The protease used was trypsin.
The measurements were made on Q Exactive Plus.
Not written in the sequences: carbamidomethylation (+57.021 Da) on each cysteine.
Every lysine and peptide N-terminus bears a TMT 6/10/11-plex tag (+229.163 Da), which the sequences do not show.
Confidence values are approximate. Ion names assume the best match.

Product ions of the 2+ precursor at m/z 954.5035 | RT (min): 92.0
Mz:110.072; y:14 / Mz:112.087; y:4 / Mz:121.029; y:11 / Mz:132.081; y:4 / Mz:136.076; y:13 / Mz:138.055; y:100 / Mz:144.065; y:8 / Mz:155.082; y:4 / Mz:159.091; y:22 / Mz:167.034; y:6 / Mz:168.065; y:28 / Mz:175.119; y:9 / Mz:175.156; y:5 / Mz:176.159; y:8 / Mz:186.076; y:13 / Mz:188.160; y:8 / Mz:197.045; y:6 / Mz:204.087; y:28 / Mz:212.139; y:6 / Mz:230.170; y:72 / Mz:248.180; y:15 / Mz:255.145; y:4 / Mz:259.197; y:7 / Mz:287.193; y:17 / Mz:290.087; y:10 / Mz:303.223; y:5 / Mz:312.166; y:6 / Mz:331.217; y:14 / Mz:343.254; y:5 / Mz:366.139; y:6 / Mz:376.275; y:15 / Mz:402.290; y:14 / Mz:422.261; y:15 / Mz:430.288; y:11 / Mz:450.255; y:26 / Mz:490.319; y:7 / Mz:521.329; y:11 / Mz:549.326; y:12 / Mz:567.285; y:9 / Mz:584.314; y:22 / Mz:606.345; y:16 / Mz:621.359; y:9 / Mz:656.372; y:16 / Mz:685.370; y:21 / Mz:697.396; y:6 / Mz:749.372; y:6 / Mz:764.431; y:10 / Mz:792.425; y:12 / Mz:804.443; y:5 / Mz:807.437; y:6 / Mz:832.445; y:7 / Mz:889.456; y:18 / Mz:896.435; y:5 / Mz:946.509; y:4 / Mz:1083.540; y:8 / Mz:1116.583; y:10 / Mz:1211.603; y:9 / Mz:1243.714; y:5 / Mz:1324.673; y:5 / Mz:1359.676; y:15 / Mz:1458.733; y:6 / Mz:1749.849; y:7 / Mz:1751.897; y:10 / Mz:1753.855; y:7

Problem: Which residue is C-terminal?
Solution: R (arginine).

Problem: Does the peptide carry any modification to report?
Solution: No, none.

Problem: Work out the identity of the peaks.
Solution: whole tag at 230.170, b2 at 450.255, immonium W at 159.091, y6 at 584.314, b1 at 287.193, b4 at 606.345, a2 at 422.261, y12 at 1359.676, immonium Y at 136.076, b5 at 792.425, b3 at 549.326, a3 at 521.329, y10 at 1116.583, a5 at 764.431, b8 at 1211.603, y6-NH3 at 567.285, y1 at 175.119, b7 at 1083.540, a1 at 259.197, y13 at 1458.733, y7 at 697.396, y3-NH3 at 312.166, y8-H2O at 807.437, b9 at 1324.673, y2-NH3 at 255.145, immonium R-NH3 at 112.087

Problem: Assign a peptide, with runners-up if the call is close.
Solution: {"GYVGWYQQLPGTGPR": "99%"}

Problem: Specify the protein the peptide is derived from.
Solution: Ig-like domain-containing protein (A0A8C0TTF0), residues 51 to 65 (shared; other genes: 13).